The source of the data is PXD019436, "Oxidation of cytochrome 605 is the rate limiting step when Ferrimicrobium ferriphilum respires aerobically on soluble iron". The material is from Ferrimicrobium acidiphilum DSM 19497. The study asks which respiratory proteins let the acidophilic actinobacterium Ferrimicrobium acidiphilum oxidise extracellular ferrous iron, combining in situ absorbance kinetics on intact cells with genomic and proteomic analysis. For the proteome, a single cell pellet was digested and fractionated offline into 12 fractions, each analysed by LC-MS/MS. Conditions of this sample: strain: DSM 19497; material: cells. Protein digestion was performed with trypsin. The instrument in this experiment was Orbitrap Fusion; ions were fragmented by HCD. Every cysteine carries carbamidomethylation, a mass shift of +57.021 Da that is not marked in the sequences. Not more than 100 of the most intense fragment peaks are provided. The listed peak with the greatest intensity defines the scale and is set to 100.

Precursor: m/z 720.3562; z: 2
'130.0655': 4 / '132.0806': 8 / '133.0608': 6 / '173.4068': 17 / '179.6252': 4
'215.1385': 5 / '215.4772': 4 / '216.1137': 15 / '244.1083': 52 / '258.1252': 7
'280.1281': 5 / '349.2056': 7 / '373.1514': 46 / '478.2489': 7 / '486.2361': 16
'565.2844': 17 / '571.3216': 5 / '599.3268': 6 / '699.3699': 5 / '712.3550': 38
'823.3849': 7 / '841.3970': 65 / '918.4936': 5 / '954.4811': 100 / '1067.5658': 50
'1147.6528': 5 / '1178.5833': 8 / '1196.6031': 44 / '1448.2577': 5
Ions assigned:
349.2056 → y3 +TTK
478.2489 → y4 +E
565.2844 → y5 +S
712.3550 → y6 +F
841.3970 → y7 +E
954.4811 → y8 +L
1067.5658 → y9 +I
1196.6031 → y10 +E
244.1083 → b2 +GW
373.1514 → b3 +E
486.2361 → b4 +I
599.3268 → b5 +L
823.3849 → y7-H2O
216.1137 → a2
571.3216 → a5
Leading candidate: GWEILEFSETTK [high]
Monoisotopic mass: 1438.6980 Da | Mass error: -0.1 ppm | Matched intensity: 85% | Bond coverage: 8 of 11 | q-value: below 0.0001 | Source protein: Haloacid dehalogenase-like hydrolase (FEAC_12900, A0A0D8FUL7) | Protein's organism: Ferrimicrobium acidiphilum | Order taken from the database: G1-W2, T10-K12